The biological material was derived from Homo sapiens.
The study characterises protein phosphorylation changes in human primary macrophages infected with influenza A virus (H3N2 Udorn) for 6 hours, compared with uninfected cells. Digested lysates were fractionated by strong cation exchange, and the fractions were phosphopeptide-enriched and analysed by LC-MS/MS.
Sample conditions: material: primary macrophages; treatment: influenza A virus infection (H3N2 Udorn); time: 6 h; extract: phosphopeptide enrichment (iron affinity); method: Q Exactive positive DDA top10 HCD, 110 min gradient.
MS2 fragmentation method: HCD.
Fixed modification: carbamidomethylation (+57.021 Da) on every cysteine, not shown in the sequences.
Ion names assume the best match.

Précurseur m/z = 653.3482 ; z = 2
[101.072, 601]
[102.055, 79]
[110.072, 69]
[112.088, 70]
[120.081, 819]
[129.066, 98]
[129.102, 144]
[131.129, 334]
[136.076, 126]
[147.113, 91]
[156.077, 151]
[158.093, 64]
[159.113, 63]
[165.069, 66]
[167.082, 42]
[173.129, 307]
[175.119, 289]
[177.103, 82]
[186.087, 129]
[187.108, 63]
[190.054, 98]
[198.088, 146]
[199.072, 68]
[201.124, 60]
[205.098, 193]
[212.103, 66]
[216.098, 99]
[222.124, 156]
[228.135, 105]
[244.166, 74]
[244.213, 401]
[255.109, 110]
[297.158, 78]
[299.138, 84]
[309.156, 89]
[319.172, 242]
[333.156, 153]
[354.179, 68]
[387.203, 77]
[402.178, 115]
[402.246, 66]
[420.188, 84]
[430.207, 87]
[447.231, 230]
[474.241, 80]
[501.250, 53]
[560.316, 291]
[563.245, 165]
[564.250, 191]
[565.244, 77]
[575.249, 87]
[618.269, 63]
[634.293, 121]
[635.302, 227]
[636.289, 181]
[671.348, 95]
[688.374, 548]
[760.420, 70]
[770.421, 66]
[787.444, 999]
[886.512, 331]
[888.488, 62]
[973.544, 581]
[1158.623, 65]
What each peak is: 175.119 y1, 319.172 y3, 447.231 y4, 560.316 y5, 688.374 y6, 787.444 y7, 886.512 y8, 973.544 y9, 1158.623 y11, 205.098 b2, 333.156 b3, 420.188 b4, 158.093 y1-NH3, 430.207 y4-NH3, 671.348 y6-NH3, 770.421 y7-NH3, 402.178 b4-H2O, 501.250 b5-H2O, 177.103 a2, 159.113 internal SV-CO, 186.087 internal GQ, 187.108 internal SV, 198.088 internal QS-H2O, 216.098 internal QS, 228.135 internal VQ, 101.072 imm Q, 112.088 imm R-NH3, 120.081 imm F
ID: FGQSVVQLQGSR
P(correct): 99%
Elemental formula: C56H92N18O18
Mass error: -1.4 ppm
Measured neutral mass: 1304.682 Da